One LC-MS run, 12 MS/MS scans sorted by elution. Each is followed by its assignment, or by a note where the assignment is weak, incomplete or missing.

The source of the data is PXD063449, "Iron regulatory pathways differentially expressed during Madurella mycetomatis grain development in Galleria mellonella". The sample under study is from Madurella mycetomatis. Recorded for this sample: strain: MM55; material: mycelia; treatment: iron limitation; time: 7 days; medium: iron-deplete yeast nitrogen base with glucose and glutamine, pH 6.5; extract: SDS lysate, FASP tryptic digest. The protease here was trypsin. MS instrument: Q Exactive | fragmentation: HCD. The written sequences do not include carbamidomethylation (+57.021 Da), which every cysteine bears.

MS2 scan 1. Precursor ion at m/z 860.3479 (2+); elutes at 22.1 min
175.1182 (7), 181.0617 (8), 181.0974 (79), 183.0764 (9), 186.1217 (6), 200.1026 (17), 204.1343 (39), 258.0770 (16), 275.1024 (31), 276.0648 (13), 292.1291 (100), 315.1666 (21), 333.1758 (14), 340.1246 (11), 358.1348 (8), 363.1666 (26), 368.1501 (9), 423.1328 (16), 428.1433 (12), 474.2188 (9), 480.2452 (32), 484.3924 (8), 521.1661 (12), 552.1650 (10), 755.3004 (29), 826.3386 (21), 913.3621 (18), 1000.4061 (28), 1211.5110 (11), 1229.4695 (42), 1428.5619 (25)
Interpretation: YQAQGGDSSACDFEGK [very high, 99%]
Calculated monoisotopic mass: 1718.6842 Da
Matched intensity: 71%
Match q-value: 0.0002
Assignments: 204.1343 [y2], 333.1758 [y3], 480.2452 [y4], 755.3004 [y6], 826.3386 [y7], 913.3621 [y8], 1000.4061 [y9], 1229.4695 [y12], 1428.5619 [y14], 292.1291 [b2], 363.1666 [b3], 186.1217 [y2-H2O], 315.1666 [y3-H2O], 275.1024 [b2-NH3], 200.1026 [int. QA], 276.0648 [int. CD], 358.1348 [int. QGGD], 423.1328 [int. CDF]

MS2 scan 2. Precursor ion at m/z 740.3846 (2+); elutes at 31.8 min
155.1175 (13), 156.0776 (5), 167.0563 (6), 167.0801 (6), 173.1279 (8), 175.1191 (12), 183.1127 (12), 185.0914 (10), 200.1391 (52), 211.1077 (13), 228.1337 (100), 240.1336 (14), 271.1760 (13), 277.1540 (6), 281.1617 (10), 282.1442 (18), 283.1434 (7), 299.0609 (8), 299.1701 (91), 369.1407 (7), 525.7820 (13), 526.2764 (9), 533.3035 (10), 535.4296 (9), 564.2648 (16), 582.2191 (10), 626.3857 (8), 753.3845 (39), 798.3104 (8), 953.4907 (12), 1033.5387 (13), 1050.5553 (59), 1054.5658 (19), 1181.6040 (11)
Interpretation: NLAMPSIGYGSNKK [high, 90%]
Calculated monoisotopic mass: 1478.7551 Da
Matched intensity: 71%
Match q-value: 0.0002
Assignments: 533.3035 [y5], 753.3845 [y7], 1050.5553 [y10], 525.7820 [y10^2+], 1181.6040 [y11], 228.1337 [b2], 299.1701 [b3], 1033.5387 [y10-NH3], 211.1077 [b2-NH3], 281.1617 [b3-H2O], 282.1442 [b3-NH3], 200.1391 [a2], 271.1760 [a3], 167.0801 [int. PS-H2O], 185.0914 [int. PS]

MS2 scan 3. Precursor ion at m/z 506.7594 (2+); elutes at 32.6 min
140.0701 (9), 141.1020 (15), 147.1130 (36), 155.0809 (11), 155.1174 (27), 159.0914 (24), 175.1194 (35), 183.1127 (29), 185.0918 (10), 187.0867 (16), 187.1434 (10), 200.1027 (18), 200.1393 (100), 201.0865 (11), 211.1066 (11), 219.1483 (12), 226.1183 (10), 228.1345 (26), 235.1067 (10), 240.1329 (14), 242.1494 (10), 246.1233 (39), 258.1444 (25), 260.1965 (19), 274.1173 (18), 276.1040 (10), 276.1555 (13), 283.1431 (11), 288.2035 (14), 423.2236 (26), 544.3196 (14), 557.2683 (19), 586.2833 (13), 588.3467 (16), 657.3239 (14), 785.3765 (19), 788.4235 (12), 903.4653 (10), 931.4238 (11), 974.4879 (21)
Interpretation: NLGAAYFEK [very high, 99%]
Calculated monoisotopic mass: 1011.5025 Da
Matched intensity: 40%
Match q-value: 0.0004
Assignments: 147.1130 [y1], 276.1555 [y2], 423.2236 [y3], 586.2833 [y4], 657.3239 [y5], 785.3765 [y7], 228.1345 [b2], 258.1444 [y2-H2O], 211.1066 [b2-NH3], 200.1393 [a2], 200.1027 [int. GAA], 242.1494 [int. LGA]

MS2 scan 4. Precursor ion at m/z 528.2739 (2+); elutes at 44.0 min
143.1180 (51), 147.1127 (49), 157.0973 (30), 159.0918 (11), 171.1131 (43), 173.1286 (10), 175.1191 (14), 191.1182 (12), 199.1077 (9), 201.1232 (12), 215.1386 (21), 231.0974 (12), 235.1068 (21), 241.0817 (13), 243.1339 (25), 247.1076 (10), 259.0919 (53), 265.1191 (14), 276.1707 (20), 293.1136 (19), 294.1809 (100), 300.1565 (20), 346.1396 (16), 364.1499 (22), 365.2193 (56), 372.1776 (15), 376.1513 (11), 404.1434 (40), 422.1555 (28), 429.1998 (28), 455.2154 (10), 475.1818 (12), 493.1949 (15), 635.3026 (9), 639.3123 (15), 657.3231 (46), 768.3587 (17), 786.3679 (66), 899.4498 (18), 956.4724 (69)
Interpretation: VGLEEYAFK [very high, 99%]
Calculated monoisotopic mass: 1054.5335 Da
Matched intensity: 89%
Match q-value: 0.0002
Assignments: 147.1127 [y1], 294.1809 [y2], 365.2193 [y3], 657.3231 [y5], 786.3679 [y6], 899.4498 [y7], 956.4724 [y8], 157.0973 [b2], 276.1707 [y2-H2O], 639.3123 [y5-H2O], 768.3587 [y6-H2O], 143.1180 [int. GL-CO], 171.1131 [int. GL], 215.1386 [int. LE-CO], 231.0974 [int. EE-CO], 235.1068 [int. YA], 241.0817 [int. EE-H2O], 243.1339 [int. LE], 259.0919 [int. EE], 265.1191 [int. EY-CO], 293.1136 [int. EY], 300.1565 [int. GLE], 346.1396 [int. EYA-H2O], 364.1499 [int. EYA], 372.1776 [int. LEE], 404.1434 [int. EEY-H2O], 422.1555 [int. EEY], 429.1998 [int. GLEE], 493.1949 [int. EEYA]

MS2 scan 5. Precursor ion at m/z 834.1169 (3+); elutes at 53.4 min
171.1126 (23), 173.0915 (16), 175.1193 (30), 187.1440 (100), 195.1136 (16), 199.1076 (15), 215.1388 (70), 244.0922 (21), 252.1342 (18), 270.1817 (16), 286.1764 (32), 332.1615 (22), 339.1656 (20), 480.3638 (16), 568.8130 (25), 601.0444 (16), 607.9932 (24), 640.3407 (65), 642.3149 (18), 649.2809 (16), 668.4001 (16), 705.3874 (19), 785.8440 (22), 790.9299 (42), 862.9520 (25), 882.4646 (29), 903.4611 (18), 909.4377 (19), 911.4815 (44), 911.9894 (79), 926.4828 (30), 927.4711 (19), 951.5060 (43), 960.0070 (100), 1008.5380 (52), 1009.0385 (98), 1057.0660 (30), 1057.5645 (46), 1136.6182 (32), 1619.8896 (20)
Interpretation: TLATPPPPGSPYALPIPGTERPNR as its M+1 isotope [very high, 99%]
Calculated monoisotopic mass: 2498.3282 Da
Matched intensity: 74%
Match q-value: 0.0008
Assignments: 175.1193 [y1], 926.4828 [y8], 1136.6182 [y10], 568.8130 [y10^2+], 790.9299 [y14^2+], 862.9520 [y16^2+], 911.4815 [y17^2+], 960.0070 [y18^2+], 1008.5380 [y19^2+], 1057.0660 [y20^2+], 215.1388 [b2], 286.1764 [b3], 1057.5645 [b21^2+], 951.5060 [y18-NH3^2+], 187.1440 [a2], 171.1126 [int. TP-CO], 173.0915 [int. AT], 195.1136 [int. PP], 199.1076 [int. TP], 252.1342 [int. PPG], 332.1615 [int. PYA], 339.1656 [int. PPGS], 911.9894 [y17^2+ iso1], 1009.0385 [y19^2+ iso1]

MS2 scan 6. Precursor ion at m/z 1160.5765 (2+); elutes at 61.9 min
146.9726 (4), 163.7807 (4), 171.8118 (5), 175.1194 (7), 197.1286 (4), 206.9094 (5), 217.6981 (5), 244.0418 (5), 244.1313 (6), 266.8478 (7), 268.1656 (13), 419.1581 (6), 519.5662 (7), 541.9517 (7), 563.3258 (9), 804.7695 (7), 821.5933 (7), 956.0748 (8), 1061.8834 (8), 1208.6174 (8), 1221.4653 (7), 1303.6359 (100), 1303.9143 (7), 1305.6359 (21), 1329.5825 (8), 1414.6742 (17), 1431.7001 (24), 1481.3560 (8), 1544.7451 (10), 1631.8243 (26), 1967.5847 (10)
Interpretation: ITAMDGVSLQPNSGAQGEFAGLR as its M+1 isotope [low, 60%] / none of these [low, 40%]
Assignments: 175.1194 [y1], 563.3258 [y5], 1303.6359 [y13], 1431.7001 [y14], 1631.8243 [y16], 1414.6742 [y14-NH3], 197.1286 [b2-H2O], 268.1656 [b3-H2O], 244.1313 [int. GVS], 419.1581 [int. TAMD]

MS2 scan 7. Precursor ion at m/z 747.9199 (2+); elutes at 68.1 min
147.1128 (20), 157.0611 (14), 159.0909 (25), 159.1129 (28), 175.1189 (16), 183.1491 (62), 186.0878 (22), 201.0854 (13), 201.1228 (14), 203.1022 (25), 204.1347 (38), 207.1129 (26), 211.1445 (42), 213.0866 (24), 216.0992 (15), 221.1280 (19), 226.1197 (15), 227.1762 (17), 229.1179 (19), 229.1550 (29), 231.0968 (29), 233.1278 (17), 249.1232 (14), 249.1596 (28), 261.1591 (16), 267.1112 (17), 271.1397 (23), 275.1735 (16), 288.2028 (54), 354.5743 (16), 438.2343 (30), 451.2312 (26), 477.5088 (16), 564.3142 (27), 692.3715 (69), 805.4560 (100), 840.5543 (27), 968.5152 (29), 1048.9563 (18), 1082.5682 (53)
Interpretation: ALEHLQIYNPILA [very high, 99%]
Calculated monoisotopic mass: 1493.8242 Da
Matched intensity: 27%
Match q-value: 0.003
Assignments: 451.2312 [b4], 564.3142 [b5], 692.3715 [b6], 805.4560 [b7], 968.5152 [b8], 1082.5682 [b9]

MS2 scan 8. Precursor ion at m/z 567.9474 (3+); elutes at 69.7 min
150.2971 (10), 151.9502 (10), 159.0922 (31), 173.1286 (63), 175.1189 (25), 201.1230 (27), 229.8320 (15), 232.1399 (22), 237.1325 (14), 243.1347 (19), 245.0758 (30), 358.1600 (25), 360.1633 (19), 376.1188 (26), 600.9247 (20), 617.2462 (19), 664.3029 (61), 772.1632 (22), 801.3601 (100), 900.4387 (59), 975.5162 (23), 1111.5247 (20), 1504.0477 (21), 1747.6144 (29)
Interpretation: ISLEDMLVHSEWSR [high, 90%]
Calculated monoisotopic mass: 1700.8192 Da
Matched intensity: 68%
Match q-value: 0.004
Assignments: 175.1189 [y1], 664.3029 [y5], 801.3601 [y6], 900.4387 [y7], 201.1230 [b2], 173.1286 [a2], 237.1325 [int. VH], 243.1347 [int. LE], 245.0758 [int. ED], 358.1600 [int. LED], 376.1188 [int. EDM], 159.0922 [immonium W]

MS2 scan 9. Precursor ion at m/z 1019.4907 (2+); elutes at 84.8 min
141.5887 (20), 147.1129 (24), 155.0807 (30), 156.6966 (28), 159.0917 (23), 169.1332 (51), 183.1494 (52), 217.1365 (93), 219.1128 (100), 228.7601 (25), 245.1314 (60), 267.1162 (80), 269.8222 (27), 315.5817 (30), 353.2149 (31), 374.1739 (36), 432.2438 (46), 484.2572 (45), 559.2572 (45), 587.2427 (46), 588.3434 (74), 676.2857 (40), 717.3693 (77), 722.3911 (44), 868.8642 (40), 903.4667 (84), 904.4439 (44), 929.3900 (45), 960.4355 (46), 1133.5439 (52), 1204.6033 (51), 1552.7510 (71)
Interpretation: YMNSGPIAAMVWEGVDAVK [high, 90%]
Calculated monoisotopic mass: 2036.9700 Da
Matched intensity: 36%
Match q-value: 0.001
Assignments: 147.1129 [y1], 432.2438 [y4], 588.3434 [y6], 717.3693 [y7], 903.4667 [y8], 1133.5439 [y10], 1204.6033 [y11], 267.1162 [a2], 484.2572 [int. PIAAM], 159.0917 [immonium W]

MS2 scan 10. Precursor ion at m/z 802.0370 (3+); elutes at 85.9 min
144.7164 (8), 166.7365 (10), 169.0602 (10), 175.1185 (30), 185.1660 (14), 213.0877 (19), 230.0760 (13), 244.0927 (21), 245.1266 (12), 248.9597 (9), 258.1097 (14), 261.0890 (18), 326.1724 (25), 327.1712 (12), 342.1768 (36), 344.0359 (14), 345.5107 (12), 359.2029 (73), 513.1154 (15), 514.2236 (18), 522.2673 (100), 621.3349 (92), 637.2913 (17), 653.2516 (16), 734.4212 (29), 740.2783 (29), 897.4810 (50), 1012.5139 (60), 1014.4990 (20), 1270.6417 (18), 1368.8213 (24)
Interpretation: NADNVDQVMEQFDYIVYPSR as its M+1 isotope [high, 90%]
Calculated monoisotopic mass: 2402.0849 Da
Matched intensity: 72%
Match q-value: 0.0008
Assignments: 175.1185 [y1], 359.2029 [y3], 522.2673 [y4], 621.3349 [y5], 734.4212 [y6], 897.4810 [y7], 1012.5139 [y8], 514.2236 [b5], 245.1266 [y2-NH3], 342.1768 [y3-NH3], 169.0602 [b2-NH3], 740.2783 [b7-NH3], 230.0760 [int. DN], 244.0927 [int. DQ], 258.1097 [int. EQ], 261.0890 [int. ME]

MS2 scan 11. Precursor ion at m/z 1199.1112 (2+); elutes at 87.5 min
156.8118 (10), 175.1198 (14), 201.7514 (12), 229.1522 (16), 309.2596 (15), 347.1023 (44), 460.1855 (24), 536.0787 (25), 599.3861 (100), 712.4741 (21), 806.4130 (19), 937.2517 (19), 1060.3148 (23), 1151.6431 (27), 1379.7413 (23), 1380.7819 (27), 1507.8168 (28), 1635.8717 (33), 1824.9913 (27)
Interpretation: ICGELSTQQVEEYFIPLTIR as its M+1 isotope [high, 90%]
Calculated monoisotopic mass: 2395.2093 Da
Matched intensity: 62%
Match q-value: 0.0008
Assignments: 175.1198 [y1], 599.3861 [y5], 712.4741 [y6], 1151.6431 [y9], 1379.7413 [y11], 1507.8168 [y12], 1635.8717 [y13], 460.1855 [b4], 347.1023 [int. CGE]

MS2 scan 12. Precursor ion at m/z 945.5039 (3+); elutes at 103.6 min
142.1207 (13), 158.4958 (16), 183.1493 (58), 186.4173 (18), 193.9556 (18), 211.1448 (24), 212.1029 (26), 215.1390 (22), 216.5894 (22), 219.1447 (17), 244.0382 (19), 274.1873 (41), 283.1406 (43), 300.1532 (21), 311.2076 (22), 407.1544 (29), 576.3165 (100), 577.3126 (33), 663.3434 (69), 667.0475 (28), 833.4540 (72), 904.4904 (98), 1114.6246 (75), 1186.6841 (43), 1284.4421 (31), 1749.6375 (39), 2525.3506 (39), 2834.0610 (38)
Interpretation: ELGAIDYVVAGAAGNFVAPIAGLSPNAFK as its M+2 isotope [low, 60%] / none of these [low, 40%]
Assignments: 576.3165 [y5], 663.3434 [y6], 833.4540 [y8], 904.4904 [y9], 1114.6246 [y11], 300.1532 [b3], 215.1390 [a2], 183.1493 [int. PI-CO], 211.1448 [int. PI], 212.1029 [int. PN], 283.1406 [int. PNA]